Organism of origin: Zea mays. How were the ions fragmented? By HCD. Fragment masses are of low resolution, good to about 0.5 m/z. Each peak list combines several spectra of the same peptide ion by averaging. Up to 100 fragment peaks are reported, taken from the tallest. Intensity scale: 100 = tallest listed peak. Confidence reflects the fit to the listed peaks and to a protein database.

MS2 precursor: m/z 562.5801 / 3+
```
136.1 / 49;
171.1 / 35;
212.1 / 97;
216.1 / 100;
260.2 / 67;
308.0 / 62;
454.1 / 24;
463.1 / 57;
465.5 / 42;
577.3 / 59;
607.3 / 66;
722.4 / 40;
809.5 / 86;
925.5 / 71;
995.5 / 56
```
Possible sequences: {"C(cam)M(ox)GDPNADSDHPLLK": "99%"}
Modified residues: carbamidomethylation on C1 and oxidation on M2; Molecular formula: C68H108N20O26S2; Bonds covered: 8 of 14
Labelled peaks:
  260.2 y2
  308.0 b2
  454.1 y8-H2O²⁺ or y8-NH3²⁺
  463.1 y8²⁺
  577.3 b5
  607.3 y5
  722.4 y6
  809.5 y7
  995.5 y9